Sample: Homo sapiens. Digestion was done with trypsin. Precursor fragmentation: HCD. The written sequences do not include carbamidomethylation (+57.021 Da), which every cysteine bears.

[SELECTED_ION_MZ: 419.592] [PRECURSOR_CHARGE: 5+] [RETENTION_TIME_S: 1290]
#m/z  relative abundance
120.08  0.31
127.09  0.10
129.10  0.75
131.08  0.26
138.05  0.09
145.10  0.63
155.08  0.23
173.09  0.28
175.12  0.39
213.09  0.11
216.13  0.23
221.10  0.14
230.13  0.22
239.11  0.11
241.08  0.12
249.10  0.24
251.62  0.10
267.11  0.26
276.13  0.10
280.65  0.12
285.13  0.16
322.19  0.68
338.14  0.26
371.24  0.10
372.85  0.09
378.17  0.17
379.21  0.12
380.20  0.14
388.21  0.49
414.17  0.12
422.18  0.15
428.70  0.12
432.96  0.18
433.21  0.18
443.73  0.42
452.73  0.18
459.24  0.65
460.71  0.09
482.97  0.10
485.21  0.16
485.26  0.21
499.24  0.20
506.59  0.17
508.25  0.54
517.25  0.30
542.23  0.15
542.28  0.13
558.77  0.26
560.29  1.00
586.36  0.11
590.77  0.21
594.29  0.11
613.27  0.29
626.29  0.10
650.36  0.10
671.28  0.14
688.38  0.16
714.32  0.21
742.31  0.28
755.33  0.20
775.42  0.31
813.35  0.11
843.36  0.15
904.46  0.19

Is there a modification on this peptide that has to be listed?
Yes. What should be reported: oxidation on M9.

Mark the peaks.
120.08 [immonium F] | 145.10 [a2] | 155.08 [b2-H2O] | 173.09 [b2] | 175.12 [y1] | 216.13 [internal SK] | 221.10 [internal TH-H2O] | 230.13 [y3++] | 239.11 [internal TH] | 249.10 [internal EH-H2O] | 267.11 [internal EH] | 276.13 [internal FQ] | 280.65 [y4++] | 285.13 [internal HF] | 322.19 [y2] | 338.14 [internal AEH] | 379.21 [y6-H2O++] | 388.21 [y6++] | 414.17 [internal EHF] | 422.18 [b7++] | 443.73 [y7-H2O++] | 452.73 [y7++] | 459.24 [y3] | 485.21 [internal AEHF] | 508.25 [y8-H2O++] | 517.25 [y8++] | 542.23 [internal EHFQ] | 542.28 [y4-H2O] | 558.77 [y9-CH4SO++] | 560.29 [y4] | 590.77 [y9++] | 594.29 [y10-CH4SO++] | 626.29 [y10++] | 688.38 [y5] | 714.32 [b6] | 775.42 [y6] | 843.36 [b7] | 904.46 [y7]

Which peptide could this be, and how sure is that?
TAEHFQEAM(+15.99)EESKTHFR
Estimated confidence: 99%
Also possible: none close

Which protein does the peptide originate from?
45 kDa calcium-binding protein (SDF4, Q9BRK5), residues 131 to 147.

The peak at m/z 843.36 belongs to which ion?
The peak at m/z 843.36 is b7: the first 7 residues (TAEHFQE), charge 1+.

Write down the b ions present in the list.
b2, b6 and b7.

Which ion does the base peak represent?
Peak m/z 560.29 -> y4: the last 4 residues (THFR), charge 1+.